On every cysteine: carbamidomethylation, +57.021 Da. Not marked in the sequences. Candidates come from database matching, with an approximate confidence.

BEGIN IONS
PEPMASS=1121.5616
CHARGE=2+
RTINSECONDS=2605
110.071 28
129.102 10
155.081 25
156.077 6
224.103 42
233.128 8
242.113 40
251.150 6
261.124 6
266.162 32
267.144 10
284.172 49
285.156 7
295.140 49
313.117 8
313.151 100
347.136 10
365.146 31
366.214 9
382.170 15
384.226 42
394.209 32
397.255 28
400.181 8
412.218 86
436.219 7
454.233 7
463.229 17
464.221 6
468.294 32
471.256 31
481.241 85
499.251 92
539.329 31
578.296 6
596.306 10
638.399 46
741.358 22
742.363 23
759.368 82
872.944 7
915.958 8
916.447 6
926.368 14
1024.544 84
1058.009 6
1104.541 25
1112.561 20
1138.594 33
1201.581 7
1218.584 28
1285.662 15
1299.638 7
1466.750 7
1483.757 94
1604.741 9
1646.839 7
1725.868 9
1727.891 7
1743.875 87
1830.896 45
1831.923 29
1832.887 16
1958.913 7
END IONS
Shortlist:
#1 PGSAVSPYPTFNPSSDVAALHK [99%]
Formula: C101H152N26O32; Monoisotopic mass: 2241.1066 Da; Explained intensity: 86%; Bonds covered: 15 of 21; Protein match: Annexin A1 (ANXA1, P04083); Position in protein: 32-53; Protein's organism: Homo sapiens; Precursor neutral mass: 2241.109 Da
Fragment ions: 110.071 = immonium H | 129.102 = y1-H2O | 155.081 = b2 | 224.103 = b3-H2O | 233.128 = PY-CO internal | 242.113 = b3 | 251.150 = LH internal | 261.124 = PY internal | 266.162 = y2-H2O | 267.144 = y2-NH3 | 284.172 = y2 | 285.156 = a4 | 295.140 = b4-H2O | 313.151 = b4 | 384.226 = a5 | 394.209 = b5-H2O | 397.255 = y3 | 412.218 = b5 | 468.294 = y4 | 471.256 = a6 | 481.241 = b6-H2O | 499.251 = b6 | 539.329 = y5 | 578.296 = b7-H2O | 596.306 = b7 | 638.399 = y6 | 741.358 = b8-H2O | 759.368 = b8 | 915.958 = y17 2+ | 1024.544 = y10 | 1104.541 = b11 | 1112.561 = p-H2O 2+ | 1138.594 = y11 | 1218.584 = b12 | 1285.662 = y12 | 1466.750 = y14-NH3 | 1483.757 = y14 | 1604.741 = b16 | 1646.839 = y15 | 1725.868 = y16-H2O | 1743.875 = y16 | 1830.896 = y17

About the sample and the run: Origin (species): Homo sapiens. Peptide fragmentation: HCD.